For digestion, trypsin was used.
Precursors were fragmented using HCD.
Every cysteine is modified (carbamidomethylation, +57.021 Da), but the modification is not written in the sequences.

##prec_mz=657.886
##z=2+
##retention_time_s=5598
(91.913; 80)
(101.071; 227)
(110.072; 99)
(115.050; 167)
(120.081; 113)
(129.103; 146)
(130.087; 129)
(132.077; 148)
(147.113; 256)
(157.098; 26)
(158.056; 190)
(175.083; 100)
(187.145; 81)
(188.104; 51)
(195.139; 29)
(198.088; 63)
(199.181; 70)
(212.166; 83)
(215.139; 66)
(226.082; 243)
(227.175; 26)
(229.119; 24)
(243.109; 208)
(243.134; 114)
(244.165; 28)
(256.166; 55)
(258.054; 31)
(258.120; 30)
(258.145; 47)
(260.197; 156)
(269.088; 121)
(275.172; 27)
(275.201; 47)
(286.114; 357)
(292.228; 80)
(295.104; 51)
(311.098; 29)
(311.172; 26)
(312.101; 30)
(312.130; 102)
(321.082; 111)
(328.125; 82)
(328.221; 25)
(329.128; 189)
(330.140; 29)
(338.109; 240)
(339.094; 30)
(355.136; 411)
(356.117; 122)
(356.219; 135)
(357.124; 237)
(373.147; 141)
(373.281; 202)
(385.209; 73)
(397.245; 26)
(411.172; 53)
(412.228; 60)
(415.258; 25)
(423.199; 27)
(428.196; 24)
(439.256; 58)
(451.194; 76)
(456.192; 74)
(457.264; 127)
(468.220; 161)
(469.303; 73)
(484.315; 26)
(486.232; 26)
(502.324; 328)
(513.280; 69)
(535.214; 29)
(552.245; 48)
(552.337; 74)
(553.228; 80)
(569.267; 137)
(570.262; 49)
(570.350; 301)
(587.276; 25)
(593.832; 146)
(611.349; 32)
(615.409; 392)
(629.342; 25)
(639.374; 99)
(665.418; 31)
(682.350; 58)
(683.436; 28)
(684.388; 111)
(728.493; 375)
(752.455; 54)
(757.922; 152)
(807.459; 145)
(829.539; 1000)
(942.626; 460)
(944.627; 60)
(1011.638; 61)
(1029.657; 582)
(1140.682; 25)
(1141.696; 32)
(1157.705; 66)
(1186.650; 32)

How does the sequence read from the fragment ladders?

At charge 2+, a precursor m/z of 657.886 gives a neutral mass of 1313.757 Da.

From the C-terminus, the y series, with water plus one proton (19.018) as its origin:
y1 147.113: +128.095 = K
y2 260.197: +113.084 = L/I
y3 373.281: +113.084 = L/I
y4 502.324: +129.043 = E
y5 615.409: +113.085 = L/I
y6 728.493: +113.084 = L/I
y7 829.539: +101.046 = T
y8 942.626: +113.087 = L/I
y9 1029.657: +87.031 = S
y10 1157.705: +128.048 = Q
Last y ion to whole peptide (MH+): 157.06 = N with the terminal +43.01

Start at 1.007 (a proton) and follow the b series from the N-terminus:
b1 158.056: +157.049 = N with the terminal +43.01
b2 286.114: +128.058 = Q
b3 373.147: +87.033 = S
b4 486.232: +113.085 = L/I
b5 587.276: +101.044 = T

The peptide in the match is (carb)-NQSLTLIELLK, at 1313.755 Da by calculation. The masses do not tell L from I, so that choice is not read from the ladders.

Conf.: firm
Identified fragments: 147.11 (y1+), 260.20 (y2+), 373.28 (y3+), 502.32 (y4+), 615.41 (y5+), 728.49 (y6+), 829.54 (y7+), 942.63 (y8+), 1029.66 (y9+), 1157.71 (y10+), 158.06 (b1+), 286.11 (b2+), 373.15 (b3+), 486.23 (b4+), 587.28 (b5+), 129.10 (y1-H2O+), 130.09 (y1-NH3+), 484.32 (y4-H2O+), 1011.64 (y9-H2O+), 1140.68 (y10-NH3+), 570.35 (y10-H2O++), 269.09 (b2-NH3+), 355.14 (b3-H2O+), 356.12 (b3-NH3+), 468.22 (b4-H2O+), 569.27 (b5-H2O+), 682.35 (b6-H2O+), 258.12 (a2+), 187.15 (internal-LT-CO), 199.18 (internal-LI-CO), 215.14 (internal-LT), 227.18 (internal-LI), 243.13 (internal-IE), 328.22 (internal-LTL), 356.22 (internal-LIE), 415.26 (internal-SLTL), 457.26 (internal-TLIE), 469.30 (internal-LIEL), 101.07 (imm(Q))